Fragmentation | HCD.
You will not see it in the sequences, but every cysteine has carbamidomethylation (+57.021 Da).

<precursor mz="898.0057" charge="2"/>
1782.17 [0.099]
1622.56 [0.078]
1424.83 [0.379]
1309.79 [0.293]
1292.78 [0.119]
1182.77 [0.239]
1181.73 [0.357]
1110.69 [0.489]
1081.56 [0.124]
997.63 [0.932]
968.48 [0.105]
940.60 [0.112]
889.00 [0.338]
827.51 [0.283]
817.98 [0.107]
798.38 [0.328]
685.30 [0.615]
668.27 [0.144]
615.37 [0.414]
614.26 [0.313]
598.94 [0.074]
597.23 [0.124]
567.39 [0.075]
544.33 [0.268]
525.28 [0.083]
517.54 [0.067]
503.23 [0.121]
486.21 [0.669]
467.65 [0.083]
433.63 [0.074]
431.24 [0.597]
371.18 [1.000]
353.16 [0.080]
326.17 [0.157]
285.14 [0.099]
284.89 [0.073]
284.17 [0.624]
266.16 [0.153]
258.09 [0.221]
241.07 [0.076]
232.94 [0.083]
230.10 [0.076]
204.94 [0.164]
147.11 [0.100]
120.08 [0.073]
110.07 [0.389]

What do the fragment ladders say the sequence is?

Precursor m/z = 898.0057, charge = 2+, neutral mass = 1793.997 Da.

For the y series, read from the C-terminus and start from water plus a proton (19.018):
y1 147.11: +128.09 = K
y2 284.17: +137.06 = H
y3 431.24: +147.07 = F
y4 544.33: +113.09 = L/I
y5 615.37: +71.04 = A
y7 827.51: +212.14 = tentatively L/I + V, order unknown
y8 940.60: +113.09 = L/I
y9 997.63: +57.03 = G
y10 1110.69: +113.06 = L/I
y11 1181.73: +71.04 = A
y12 1309.79: +128.06 = Q
y13 1424.83: +115.04 = D
Last y ion to whole peptide (MH+): 370.17 = residues not identified by this step

b-ion series, N-terminus onward, starting at 1.007 (a proton):
b2 258.09: +257.08 = tentatively C(+57.02) + P, or E + Q, order unknown
b3 371.18: +113.09 = L/I
b4 486.21: +115.03 = D
b5 614.26: +128.05 = Q
b6 685.30: +71.04 = A
b7 798.38: +113.08 = L/I
b9 968.48: +170.10 = tentatively A + V, or G + L/I, order unknown
b10 1081.56: +113.08 = L/I

The complement of y 615.37 lies 99.08 from b 1081.56: V

Partial sequence: [257.08]LDQALGLLVALFHK. Read L as L or I.

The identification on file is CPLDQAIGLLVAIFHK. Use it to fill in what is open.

- C(+57.02)P: calculated 257.083, observed 257.08
Total: 1793.986 Da calculated, 1793.997 Da from the precursor.

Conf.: very high
Interpreted peaks: b3+ = 371.18; y9+ = 997.63; b4+ = 486.21; y2+ = 284.17; b6+ = 685.30; y3+ = 431.24; y10+ = 1110.69; y5+ = 615.37; H immonium = 110.07; y13+ = 1424.83; y11+ = 1181.73; precursor-H2O++ = 889.00; b7+ = 798.38; b5+ = 614.26; y12+ = 1309.79; y7+ = 827.51; y4+ = 544.33; b2+ = 258.09; PLD internal = 326.17; y2-H2O+ = 266.16; b6-NH3+ = 668.27; b10+ = 1081.56; b5-NH3+ = 597.23; y12-NH3+ = 1292.78; y8+ = 940.60; y15++ = 817.98; b9+ = 968.48; y1+ = 147.11; FH internal = 285.14; b3-H2O+ = 353.16; a2+ = 230.10; F immonium = 120.08